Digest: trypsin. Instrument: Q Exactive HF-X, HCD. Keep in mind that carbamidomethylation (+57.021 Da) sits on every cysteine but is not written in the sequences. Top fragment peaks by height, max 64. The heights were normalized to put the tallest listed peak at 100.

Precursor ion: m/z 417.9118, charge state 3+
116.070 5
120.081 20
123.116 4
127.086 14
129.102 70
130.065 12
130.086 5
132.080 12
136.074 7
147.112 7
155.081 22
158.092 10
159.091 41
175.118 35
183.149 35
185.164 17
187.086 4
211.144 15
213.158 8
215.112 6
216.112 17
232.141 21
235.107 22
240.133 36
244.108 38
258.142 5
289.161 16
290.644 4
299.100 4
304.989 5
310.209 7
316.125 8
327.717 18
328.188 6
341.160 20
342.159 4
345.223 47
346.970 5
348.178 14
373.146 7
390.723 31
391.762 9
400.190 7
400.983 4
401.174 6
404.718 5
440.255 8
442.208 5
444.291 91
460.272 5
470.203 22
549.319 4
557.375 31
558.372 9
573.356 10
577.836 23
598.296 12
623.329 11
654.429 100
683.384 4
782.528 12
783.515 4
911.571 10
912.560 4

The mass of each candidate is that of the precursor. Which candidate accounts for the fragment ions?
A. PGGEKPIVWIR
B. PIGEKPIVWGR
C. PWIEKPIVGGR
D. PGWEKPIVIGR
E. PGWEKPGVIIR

Select D (PGWEKPIVIGR). The matched b and y ions number 6 for A, 4 for B, 4 for C, 17 for D and 14 for E.

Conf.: confident
Fragment annotation:
127.086 a2
155.081 b2
158.092 y1-NH3
159.091 imm. W
175.118 y1
183.149 internal-PI-CO
185.164 internal-IV-CO
211.144 internal-PI
213.158 internal-IV
215.112 y2-NH3
216.112 internal-GW-CO
232.141 y2
240.133 internal-EK-H2O
244.108 internal-GW
258.142 internal-EK
290.644 b5-H2O 2+
310.209 internal-PIV
327.717 y6 2+
341.160 b3
345.223 y3
348.178 b6 2+
391.762 y7 2+
404.718 b7 2+
442.208 a4
444.291 y4
470.203 b4
557.375 y5
577.836 y10 2+
598.296 b5
654.429 y6
782.528 y7
911.571 y8